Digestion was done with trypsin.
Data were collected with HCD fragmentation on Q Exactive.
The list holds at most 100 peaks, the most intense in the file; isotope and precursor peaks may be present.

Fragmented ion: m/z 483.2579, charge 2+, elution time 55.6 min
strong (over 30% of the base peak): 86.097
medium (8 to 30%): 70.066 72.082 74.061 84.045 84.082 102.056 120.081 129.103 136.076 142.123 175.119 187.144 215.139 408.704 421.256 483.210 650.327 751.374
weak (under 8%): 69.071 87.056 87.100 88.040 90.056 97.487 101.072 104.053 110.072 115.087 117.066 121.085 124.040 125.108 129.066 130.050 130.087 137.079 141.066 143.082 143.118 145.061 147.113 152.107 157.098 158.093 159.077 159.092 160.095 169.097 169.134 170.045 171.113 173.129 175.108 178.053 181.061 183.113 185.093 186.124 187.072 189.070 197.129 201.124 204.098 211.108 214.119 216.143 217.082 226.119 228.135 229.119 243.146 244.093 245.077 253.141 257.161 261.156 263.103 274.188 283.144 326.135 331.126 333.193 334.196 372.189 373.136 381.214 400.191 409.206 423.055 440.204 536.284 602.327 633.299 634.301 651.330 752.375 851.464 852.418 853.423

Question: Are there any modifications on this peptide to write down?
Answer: No modifications to list.

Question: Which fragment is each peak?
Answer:
imm V	72.082
imm T	74.061
imm L/I	86.097
imm N	87.056
imm L/I iso1	87.100
imm D	88.040
imm F	120.081
imm F iso1	121.085
y1-NH3	158.093
y1	175.119
a2	187.144
b2-H2O	197.129
b2	215.139
b2 iso1	216.143
y2-NH3	257.161
internal DF	263.103
y2	274.188
internal TND	331.126
y3	421.256
y4	536.284
y5-NH3	633.299
y5-NH3 iso1	634.301
y5	650.327
y5 iso1	651.330
y6	751.374
y6 iso1	752.375
y7	852.418
y7 iso1	853.423

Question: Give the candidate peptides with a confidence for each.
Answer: LTTNDFVR
How sure: 0.99

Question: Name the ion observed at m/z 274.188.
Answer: The ion at m/z 274.188 is y2, corresponding to the last 2 residues (VR), charge 1+.

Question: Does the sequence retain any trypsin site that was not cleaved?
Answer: No site was missed.